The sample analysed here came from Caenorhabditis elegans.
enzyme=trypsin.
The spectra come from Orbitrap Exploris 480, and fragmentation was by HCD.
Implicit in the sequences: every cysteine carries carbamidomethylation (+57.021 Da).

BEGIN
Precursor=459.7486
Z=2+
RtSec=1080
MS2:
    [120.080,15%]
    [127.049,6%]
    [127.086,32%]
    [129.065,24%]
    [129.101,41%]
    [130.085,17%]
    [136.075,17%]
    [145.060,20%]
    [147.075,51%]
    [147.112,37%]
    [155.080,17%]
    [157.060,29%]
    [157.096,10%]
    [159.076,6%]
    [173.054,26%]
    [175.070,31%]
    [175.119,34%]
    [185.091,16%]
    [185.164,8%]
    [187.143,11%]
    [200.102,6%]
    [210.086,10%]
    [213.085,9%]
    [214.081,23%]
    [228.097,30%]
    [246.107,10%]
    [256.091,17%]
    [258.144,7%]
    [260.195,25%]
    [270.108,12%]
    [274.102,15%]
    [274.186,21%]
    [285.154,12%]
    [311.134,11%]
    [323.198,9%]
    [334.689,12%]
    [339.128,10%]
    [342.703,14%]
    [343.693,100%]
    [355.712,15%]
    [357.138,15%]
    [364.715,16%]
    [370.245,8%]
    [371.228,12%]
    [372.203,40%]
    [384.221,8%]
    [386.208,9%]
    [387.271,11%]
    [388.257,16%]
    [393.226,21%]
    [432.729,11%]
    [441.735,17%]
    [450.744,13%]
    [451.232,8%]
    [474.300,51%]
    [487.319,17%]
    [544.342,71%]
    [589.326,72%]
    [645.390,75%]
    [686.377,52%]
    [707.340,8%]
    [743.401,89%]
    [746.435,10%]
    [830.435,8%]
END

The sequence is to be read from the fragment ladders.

Charge 2+ and m/z 459.7486 put the neutral mass of the precursor at 917.483 Da.

The y-ion series, read from the C-terminus, with a start of 19.018 (water plus a proton):
y1 147.112: +128.094 = K
y2 260.195: +113.083 = L/I
y3 388.257: +128.062 = Q
y4 487.319: +99.062 = V
y5 544.342: +57.023 = G
y6 645.390: +101.048 = T
y7 746.435: +101.045 = T
How far from the last y ion to MH+? 172.05 = maybe D + G; order not shown

The b series goes from the N-terminus, and its starting value is a proton (1.007):
b2 173.054: +172.047 = maybe D + G; order not shown
b3 274.102: +101.048 = T

Putting the steps together: {172.047}TTGVQLK. This is not a full sequence. Leu and Ile weigh the same, so both are written L.

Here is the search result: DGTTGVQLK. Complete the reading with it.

The gap of 172.047 is DG, calculated 172.048.
The peptide's calculated mass is 917.482 Da.

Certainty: 99%
Fragment annotation: y1-H2O = 129.101; y1-NH3 = 130.085; a2 = 145.060; y1 = 147.112; b2 = 173.054; a3 = 246.107; b3-H2O = 256.091; TGV internal = 258.144; y2 = 260.195; b3 = 274.102; GVQ internal = 285.154; y6^2 = 323.198; b4-H2O = 357.138; y7-H2O^2 = 364.715; y3-H2O = 370.245; y3-NH3 = 371.228; y3 = 388.257; y8-H2O^2 = 393.226; precursor-H2O^2 = 450.744; precursor-NH3^2 = 451.232; y4 = 487.319; y5 = 544.342; y6 = 645.390; y7 = 746.435